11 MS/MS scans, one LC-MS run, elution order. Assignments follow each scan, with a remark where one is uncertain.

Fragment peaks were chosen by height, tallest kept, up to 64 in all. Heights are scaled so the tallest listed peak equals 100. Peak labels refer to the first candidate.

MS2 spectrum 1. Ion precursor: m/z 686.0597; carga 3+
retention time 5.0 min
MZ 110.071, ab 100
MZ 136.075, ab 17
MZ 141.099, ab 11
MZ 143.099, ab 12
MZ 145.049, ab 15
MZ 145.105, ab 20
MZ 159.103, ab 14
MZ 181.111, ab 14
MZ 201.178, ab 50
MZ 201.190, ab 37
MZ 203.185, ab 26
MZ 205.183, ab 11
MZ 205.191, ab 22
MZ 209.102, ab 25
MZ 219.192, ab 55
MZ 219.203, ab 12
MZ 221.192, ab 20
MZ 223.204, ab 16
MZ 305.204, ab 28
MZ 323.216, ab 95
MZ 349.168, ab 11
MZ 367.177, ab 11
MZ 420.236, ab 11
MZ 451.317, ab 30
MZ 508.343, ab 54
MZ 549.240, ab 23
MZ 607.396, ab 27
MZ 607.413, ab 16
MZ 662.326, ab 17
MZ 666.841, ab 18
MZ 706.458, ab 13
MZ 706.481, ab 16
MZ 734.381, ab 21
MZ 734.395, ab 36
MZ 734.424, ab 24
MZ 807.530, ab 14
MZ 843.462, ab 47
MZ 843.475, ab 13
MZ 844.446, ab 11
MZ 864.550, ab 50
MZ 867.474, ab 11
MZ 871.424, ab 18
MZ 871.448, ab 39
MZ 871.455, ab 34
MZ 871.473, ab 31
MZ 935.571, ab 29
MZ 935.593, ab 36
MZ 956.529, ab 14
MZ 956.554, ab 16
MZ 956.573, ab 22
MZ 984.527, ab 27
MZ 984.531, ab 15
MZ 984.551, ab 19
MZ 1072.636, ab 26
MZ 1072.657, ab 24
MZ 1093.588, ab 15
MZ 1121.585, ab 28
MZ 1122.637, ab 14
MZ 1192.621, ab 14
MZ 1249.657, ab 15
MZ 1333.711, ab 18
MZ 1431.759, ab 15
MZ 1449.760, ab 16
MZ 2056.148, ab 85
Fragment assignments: 110.071 imm(H); 508.343 y2; 864.550 y6; 843.462 a6; 734.395 b5; 935.593 y7; 871.455 b6; 451.317 y1; 1121.585 b8; 1072.636 y8; 984.551 b7; 666.841 b11-H2O(2+); 607.413 y3; 1449.760 b12; 706.481 y4; 1249.657 b10; 1431.759 b12-H2O; 1192.621 b9; 807.530 y5
Possible identities:
#1 (itraq8)-LSGGDHIHAGTVVGK(itraq8): 99%

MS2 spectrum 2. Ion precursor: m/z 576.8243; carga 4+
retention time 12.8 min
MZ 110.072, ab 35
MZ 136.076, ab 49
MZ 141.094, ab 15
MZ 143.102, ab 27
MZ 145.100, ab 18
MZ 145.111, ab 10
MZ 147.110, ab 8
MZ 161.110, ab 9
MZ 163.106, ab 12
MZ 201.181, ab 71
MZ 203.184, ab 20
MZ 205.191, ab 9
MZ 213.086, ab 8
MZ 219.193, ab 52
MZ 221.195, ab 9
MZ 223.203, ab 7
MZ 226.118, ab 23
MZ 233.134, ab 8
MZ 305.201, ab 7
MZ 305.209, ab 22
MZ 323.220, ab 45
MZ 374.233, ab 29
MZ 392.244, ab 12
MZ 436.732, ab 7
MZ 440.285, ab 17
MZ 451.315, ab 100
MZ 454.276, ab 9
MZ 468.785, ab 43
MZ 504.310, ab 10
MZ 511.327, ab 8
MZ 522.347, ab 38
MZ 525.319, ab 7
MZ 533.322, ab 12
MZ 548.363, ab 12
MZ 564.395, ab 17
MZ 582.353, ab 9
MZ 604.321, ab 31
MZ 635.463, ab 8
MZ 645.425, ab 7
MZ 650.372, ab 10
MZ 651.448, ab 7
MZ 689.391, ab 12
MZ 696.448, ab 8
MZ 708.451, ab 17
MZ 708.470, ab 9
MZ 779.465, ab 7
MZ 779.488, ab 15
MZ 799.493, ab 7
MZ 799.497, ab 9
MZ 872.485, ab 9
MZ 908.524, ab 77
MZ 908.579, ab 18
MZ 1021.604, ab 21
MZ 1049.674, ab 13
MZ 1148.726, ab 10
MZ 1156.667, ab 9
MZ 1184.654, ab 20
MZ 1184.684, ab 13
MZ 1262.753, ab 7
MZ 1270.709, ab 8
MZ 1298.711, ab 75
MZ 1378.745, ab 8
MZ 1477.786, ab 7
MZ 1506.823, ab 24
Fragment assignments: 451.315 y1; 136.076 imm(Y); 468.785 b6(2+); 522.347 y2; 110.072 imm(H); 1506.823 b11; 305.209 whole tag; 689.391 b10(2+); 1148.726 b8; 799.497 b5; 525.319 b7(2+); 1262.753 b9
Possible identities:
#1 (itraq8)-VRPAAHLVNDEYLAK(itraq8): 99%

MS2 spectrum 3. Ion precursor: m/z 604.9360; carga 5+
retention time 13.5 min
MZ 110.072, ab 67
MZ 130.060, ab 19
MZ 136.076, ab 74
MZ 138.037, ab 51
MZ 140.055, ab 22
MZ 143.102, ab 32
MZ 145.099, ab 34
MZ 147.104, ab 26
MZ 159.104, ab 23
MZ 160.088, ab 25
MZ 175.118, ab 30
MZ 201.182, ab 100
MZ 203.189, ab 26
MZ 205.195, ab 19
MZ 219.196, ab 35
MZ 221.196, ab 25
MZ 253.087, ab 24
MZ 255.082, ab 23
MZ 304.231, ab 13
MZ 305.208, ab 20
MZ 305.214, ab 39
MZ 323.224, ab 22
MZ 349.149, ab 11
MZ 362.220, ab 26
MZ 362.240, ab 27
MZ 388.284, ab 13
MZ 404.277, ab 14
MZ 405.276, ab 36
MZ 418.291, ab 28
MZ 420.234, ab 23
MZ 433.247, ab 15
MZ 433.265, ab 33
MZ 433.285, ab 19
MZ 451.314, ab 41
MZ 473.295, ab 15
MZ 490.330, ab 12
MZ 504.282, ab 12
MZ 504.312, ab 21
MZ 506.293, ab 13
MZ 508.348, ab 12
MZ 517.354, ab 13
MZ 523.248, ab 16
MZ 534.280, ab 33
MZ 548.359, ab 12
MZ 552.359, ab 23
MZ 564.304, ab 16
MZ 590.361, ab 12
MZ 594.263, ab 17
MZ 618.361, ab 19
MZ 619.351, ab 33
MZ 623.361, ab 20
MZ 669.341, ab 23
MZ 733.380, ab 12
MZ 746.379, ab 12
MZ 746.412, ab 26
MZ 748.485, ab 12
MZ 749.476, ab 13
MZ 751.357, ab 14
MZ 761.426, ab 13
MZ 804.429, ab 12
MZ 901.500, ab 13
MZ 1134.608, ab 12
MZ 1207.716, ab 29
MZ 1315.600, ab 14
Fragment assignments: 136.076 imm(Y); 451.314 y1; 305.214 whole tag; 405.276 a2; 433.265 b2; 362.240 b1; 746.412 b5; 552.359 y2; 504.312 b3; 618.361 b4; 504.282 y18(5+); 748.485 y4
Possible identities:
#1 (itraq8)-GAANQYSSSDSGLLQGK(itraq8)PVTK(itraq8): 90%

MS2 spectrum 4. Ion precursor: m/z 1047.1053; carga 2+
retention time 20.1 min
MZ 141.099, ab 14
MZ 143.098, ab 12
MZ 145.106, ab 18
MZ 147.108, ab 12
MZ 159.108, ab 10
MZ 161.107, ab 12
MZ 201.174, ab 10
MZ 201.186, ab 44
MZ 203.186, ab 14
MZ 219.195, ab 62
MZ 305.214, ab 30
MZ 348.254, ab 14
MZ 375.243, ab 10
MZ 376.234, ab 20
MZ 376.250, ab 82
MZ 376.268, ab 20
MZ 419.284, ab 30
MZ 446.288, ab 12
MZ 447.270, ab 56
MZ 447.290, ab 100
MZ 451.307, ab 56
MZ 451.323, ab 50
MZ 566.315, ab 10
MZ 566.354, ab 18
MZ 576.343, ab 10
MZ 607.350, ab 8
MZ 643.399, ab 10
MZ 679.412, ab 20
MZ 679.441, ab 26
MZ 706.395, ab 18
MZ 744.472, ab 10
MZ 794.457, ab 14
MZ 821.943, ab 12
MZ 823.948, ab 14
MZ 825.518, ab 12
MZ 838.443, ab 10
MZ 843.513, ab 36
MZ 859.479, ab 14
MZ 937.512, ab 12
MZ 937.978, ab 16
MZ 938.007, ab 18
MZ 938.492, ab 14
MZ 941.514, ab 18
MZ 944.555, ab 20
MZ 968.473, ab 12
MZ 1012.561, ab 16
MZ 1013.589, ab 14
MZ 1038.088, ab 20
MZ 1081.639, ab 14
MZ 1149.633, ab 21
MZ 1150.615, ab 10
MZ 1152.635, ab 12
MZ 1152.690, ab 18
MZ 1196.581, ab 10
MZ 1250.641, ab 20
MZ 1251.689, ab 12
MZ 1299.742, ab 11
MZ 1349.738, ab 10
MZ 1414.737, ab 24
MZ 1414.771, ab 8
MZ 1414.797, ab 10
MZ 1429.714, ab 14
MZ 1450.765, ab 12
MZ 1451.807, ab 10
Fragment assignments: 451.323 y1; 305.214 whole tag; 679.441 y3; 1038.088 parent-H2O(2+); 566.354 y2; 941.514 y5; 1152.690 b8; 794.457 y4; 821.943 b12(2+); 1299.742 b9; 1414.771 b10
Possible identities:
#1 (itraq8)-HEAVLVAQFDLDK(itraq8): 85%

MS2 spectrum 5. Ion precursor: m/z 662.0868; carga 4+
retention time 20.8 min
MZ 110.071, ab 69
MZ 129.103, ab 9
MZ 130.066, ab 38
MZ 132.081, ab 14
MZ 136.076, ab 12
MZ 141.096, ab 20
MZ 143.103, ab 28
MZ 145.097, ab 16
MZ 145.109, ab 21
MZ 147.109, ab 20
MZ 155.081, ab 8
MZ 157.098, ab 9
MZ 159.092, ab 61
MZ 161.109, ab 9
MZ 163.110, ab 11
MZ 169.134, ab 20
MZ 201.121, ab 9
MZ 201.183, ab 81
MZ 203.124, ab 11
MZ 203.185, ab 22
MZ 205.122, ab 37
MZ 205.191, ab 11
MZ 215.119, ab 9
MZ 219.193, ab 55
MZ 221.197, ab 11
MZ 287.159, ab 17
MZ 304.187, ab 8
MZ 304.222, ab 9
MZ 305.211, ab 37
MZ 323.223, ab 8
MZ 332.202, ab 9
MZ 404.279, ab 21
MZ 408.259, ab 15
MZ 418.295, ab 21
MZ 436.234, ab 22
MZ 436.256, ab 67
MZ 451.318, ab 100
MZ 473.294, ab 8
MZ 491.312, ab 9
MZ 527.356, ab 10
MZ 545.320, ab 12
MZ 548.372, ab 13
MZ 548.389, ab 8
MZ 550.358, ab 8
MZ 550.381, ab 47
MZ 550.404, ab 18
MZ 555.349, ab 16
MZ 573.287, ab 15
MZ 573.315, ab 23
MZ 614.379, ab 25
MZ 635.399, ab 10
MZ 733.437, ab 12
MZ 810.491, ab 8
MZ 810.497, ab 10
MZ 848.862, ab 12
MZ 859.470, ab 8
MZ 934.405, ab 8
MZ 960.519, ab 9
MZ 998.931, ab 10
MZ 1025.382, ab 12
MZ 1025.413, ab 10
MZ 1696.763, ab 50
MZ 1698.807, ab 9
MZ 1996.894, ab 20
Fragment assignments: 451.318 y1; 110.071 imm(H); 436.256 b1; 159.092 imm(W); 1696.763 b11; 550.381 y2; 305.211 whole tag; 573.315 b2; 1996.894 b13; 287.159 b2(2+); 408.259 a1; 136.076 imm(Y); 545.320 a2
Possible identities:
#1 (itraq8)-MHVTMDRYENDWNVVK(itraq8): 90%

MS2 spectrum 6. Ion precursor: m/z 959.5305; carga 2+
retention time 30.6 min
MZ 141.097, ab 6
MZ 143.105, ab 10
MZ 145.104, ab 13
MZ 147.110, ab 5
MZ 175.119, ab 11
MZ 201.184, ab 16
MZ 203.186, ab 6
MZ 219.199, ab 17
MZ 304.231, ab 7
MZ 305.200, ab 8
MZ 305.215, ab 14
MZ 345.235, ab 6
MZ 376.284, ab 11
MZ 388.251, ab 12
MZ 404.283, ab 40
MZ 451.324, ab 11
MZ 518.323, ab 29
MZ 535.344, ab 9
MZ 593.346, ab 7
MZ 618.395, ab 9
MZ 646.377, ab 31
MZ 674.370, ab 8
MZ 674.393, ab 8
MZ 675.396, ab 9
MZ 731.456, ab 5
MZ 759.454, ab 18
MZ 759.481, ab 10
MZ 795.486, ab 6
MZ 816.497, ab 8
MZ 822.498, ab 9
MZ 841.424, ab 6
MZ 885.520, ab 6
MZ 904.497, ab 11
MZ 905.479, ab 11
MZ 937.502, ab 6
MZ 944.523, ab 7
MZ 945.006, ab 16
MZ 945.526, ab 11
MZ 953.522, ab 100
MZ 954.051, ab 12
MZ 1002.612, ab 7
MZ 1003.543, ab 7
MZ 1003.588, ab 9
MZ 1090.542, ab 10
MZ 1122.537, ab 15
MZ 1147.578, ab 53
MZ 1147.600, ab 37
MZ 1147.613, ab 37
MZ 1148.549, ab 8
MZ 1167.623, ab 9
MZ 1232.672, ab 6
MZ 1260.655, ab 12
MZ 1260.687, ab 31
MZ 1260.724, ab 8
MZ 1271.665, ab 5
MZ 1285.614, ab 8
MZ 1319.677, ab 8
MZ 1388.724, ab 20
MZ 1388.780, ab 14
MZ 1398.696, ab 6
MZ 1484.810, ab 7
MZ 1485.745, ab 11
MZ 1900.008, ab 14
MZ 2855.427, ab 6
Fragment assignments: 305.215 whole tag; 451.324 y1; 822.498 y5; 535.344 y2-NH3; 674.370 y9-H2O(2+)
Possible identities:
#1 (itraq8)-TFEWLDAQATK(itraq8): 60%

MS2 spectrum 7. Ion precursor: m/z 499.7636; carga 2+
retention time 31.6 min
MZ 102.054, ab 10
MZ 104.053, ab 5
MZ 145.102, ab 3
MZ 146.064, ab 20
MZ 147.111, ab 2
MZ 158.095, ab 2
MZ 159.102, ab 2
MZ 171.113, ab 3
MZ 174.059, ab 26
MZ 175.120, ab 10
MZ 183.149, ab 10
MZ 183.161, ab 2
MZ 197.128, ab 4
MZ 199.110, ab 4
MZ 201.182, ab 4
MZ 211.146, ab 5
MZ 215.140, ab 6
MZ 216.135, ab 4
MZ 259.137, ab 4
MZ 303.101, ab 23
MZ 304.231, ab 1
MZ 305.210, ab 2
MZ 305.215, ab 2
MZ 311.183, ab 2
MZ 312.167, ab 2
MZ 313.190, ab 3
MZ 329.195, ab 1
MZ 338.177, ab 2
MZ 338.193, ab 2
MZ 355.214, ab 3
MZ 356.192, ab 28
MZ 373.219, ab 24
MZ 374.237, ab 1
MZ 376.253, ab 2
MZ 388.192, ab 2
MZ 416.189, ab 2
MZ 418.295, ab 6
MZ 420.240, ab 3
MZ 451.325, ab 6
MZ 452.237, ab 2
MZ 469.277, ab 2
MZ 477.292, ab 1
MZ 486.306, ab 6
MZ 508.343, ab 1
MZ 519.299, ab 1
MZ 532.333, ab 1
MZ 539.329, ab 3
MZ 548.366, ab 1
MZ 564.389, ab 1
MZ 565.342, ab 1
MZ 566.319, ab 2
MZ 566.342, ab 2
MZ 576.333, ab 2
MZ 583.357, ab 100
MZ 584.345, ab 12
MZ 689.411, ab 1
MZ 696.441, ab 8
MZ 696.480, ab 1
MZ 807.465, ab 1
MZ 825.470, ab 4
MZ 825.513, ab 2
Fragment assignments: 583.357 y5; 356.192 y3-NH3; 174.059 b1; 373.219 y3; 303.101 b2; 146.064 a1; 102.054 imm(E); 175.120 y1; 183.149 IP-CO internal; 696.441 y6; 486.306 y4; 211.146 IP internal; 104.053 imm(M); 199.110 PT internal; 825.470 y7; 259.137 y2-NH3; 355.214 y3-H2O; 171.113 PT-CO internal; 158.095 y1-NH3; 388.192 a3; 469.277 y4-NH3; 416.189 b3; 807.465 y7-H2O; 565.342 y5-H2O
Possible identities:
#1 (ac)-MEIPIPTR: 99%

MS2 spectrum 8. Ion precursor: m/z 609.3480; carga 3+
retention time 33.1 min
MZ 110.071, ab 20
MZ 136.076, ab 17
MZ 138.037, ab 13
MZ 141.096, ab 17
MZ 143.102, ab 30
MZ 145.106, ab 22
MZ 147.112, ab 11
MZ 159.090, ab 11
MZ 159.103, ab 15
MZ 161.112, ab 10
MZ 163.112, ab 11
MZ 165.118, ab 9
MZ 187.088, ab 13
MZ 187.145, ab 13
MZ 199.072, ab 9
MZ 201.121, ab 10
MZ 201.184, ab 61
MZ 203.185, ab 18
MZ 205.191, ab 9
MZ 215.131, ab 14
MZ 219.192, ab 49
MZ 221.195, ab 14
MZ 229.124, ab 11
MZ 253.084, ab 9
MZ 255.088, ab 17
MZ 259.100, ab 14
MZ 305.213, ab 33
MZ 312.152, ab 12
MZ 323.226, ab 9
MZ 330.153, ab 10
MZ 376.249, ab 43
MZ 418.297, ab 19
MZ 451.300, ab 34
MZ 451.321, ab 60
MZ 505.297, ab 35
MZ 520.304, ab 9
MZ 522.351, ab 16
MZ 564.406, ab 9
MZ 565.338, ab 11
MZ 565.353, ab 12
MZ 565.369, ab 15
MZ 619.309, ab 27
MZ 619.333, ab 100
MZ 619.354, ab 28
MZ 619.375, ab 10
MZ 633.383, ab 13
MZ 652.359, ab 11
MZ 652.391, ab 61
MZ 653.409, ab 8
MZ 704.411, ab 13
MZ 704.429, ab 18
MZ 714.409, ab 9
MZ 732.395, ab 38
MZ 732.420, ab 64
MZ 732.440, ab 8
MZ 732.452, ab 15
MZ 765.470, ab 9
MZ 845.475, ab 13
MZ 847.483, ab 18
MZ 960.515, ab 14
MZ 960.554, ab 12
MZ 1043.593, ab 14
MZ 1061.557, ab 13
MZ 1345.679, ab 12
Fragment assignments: 619.333 b3; 732.420 b4; 652.391 y3; 451.321 y1; 376.249 b1; 505.297 b2; 305.213 whole tag; 565.369 y2; 960.515 b6; 714.409 b4-H2O; 765.470 y4
Possible identities:
#1 (itraq8)-AENLLDTLSNK(itraq8): 99%

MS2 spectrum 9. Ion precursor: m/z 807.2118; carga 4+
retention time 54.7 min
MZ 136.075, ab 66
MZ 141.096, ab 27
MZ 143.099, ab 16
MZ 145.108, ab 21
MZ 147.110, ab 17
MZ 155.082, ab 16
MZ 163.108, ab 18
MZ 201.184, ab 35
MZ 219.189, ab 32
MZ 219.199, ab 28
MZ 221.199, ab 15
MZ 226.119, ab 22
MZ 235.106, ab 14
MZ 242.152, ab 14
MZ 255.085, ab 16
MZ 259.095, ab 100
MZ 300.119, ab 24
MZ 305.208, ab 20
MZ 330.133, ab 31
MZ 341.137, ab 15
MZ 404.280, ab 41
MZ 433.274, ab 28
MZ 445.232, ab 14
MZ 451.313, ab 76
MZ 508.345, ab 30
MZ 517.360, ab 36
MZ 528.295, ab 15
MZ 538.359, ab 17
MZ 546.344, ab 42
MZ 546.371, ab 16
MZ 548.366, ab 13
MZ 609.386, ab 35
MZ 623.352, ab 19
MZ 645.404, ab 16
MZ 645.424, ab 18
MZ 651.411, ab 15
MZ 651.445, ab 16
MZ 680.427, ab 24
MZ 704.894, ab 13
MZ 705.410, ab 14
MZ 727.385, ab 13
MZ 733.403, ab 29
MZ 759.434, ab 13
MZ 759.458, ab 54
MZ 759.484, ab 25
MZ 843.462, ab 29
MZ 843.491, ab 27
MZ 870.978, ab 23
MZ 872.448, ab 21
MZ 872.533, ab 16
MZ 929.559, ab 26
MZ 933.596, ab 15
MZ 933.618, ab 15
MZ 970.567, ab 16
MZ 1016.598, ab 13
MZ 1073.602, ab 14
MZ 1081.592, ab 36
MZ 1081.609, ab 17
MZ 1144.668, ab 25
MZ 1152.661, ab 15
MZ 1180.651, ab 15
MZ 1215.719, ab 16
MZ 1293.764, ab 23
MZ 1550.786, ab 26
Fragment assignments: 451.313 y1; 136.075 imm(Y); 759.458 b5; 609.386 y3; 843.462 y13(2+); 433.274 b2; 843.491 y5; 929.559 b7; 1144.668 b10; 680.427 y4; 300.119 PSD internal; 645.424 b4; 538.359 y2; 1215.719 b11; 1016.598 b8
Possible identities:
#1 (itraq8)-GAIVNIGSGAAIVIPSDPLYAVYAASK(itraq8): 99%

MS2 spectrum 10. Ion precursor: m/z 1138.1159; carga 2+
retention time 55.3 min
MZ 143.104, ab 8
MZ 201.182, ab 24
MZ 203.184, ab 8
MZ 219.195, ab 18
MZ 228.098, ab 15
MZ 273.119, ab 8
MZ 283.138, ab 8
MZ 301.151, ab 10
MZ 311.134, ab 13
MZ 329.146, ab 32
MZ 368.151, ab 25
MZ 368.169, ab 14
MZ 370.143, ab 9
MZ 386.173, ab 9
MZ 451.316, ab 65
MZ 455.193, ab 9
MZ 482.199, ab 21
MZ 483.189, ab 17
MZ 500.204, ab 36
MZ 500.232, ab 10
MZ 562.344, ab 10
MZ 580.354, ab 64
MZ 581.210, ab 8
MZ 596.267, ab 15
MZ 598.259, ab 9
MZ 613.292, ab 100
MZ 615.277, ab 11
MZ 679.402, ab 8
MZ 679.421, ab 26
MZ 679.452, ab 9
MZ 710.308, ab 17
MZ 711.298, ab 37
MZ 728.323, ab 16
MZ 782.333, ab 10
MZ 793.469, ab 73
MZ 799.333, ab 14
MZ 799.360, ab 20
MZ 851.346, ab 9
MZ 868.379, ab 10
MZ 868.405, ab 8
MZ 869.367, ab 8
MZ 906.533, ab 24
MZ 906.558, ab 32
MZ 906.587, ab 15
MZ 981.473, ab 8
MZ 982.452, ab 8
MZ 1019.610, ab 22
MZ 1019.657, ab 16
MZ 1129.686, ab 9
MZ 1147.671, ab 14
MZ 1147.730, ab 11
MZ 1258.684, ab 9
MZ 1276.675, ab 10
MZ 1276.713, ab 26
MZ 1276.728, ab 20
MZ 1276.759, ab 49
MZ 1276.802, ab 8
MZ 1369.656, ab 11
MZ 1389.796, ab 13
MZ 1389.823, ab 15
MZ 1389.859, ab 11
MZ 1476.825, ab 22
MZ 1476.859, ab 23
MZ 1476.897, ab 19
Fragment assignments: 613.292 b6; 793.469 y4; 451.316 y1; 580.354 y2; 711.298 b7-NH3; 500.204 b5; 329.146 b3; 906.558 y5; 679.421 y3; 368.151 b4-H2O; 1476.859 y10; 482.199 b5-H2O; 1276.728 y8; 799.360 b8; 483.189 b5-NH3; 710.308 b7-H2O; 728.323 b7; 1019.657 y6; 1389.823 y9; 596.267 b6-NH3; 228.098 b2; 311.134 b3-H2O; 1369.656 b13; 868.379 b9-H2O; 562.344 y2-H2O; 782.333 b8-NH3; 301.151 a3; 386.173 b4; 1129.686 y7-H2O; 869.367 b9-NH3; 981.473 b10-H2O; 273.119 NTG internal; 982.452 b10-NH3
Possible identities:
#1 (ac)-ANTGNLDASIEQLLNVEK(itraq8): 99%

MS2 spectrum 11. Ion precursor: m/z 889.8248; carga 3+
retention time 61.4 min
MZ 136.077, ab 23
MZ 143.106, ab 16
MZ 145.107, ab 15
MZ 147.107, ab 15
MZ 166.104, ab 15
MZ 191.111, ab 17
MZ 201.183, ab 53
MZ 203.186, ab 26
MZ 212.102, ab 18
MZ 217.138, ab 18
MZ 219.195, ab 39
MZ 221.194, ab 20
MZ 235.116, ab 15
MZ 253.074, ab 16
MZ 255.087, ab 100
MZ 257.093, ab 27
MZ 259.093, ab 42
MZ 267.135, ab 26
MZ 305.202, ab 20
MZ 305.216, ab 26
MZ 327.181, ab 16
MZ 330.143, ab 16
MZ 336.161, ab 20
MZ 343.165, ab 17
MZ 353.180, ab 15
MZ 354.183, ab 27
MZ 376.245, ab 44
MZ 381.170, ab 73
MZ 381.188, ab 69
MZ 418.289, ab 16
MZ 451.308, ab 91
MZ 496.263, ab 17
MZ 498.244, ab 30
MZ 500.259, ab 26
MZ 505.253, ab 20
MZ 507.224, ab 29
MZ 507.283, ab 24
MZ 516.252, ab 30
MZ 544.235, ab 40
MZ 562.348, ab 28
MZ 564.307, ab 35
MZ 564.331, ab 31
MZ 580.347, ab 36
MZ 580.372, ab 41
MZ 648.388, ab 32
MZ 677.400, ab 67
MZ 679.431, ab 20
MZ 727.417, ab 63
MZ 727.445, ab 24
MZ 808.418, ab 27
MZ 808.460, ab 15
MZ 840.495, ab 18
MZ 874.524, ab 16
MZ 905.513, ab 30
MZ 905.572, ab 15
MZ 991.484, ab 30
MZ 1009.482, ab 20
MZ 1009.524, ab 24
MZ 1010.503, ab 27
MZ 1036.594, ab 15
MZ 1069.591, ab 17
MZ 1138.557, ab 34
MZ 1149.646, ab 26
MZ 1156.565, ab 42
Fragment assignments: 580.372 y2; 564.307 y7(2+); 648.388 b3; 905.513 b6; 562.348 y2-H2O; 1149.646 b8; 679.431 y3; 418.289 b1
Possible identities:
#1 (itraq8)-IETLSGMIPFFDFSVVEK(itraq8): 90%

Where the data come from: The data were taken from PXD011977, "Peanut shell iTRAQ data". Sample from Arachis hypogaea. Experimental condition: run type: fraction series; material: shell; extract: high-pH reversed-phase peptide fraction; itraq channels: mixed treatment conditions. Digestion was done with trypsin. Spectra from TripleTOF 5600.